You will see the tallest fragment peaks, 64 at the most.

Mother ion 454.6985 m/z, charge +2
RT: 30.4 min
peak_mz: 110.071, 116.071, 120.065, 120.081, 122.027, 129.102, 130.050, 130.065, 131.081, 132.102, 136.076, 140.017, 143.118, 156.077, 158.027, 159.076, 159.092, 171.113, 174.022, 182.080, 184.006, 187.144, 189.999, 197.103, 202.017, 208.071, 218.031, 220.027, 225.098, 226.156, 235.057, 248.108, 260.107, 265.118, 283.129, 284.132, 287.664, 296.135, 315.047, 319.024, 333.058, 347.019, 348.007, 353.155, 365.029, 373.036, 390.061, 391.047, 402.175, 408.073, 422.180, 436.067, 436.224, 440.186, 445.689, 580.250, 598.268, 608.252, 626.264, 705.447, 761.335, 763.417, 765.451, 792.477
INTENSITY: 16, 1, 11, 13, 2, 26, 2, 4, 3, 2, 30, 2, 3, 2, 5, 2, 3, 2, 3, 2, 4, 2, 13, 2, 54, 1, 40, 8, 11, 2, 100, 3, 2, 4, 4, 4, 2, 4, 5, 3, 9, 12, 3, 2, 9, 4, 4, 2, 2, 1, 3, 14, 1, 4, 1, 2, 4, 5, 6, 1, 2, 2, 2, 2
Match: SHAGSWYT
Estimated probability: 0.99
Modifications: none | Formula: C41H53N11O13 | Bond coverage: 6 of 7 | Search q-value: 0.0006 | From protein: Protein MEMO1 (MEMO1, Q9Y316) | Location: 11-18 | Protein's organism: Homo sapiens | Measured neutral mass: 907.382 Da | Order not shown by the fragments: S1-H2
Fragment assignments: immonium Y = 136.076, immonium H = 110.071, y1 = 120.065, b2 = 225.098, b6 = 626.264, b6-H2O = 608.252, y2-H2O = 265.118, a6 = 598.268, b3 = 296.135, y2 = 283.129, b5 = 440.186, immonium W = 159.092, b5-H2O = 422.180, b4 = 353.155, a2 = 197.103, y7-H2O^2+ = 402.175, precursor-H2O^2+ = 445.689

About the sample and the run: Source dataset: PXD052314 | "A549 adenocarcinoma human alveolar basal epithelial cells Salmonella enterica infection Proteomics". The study covers Escherichia coli and Homo sapiens. Sample details: strain: A549; material: cells. These are peptides measured without any protease digest. MS/MS on Orbitrap Exploris 480, fragmentation by HCD.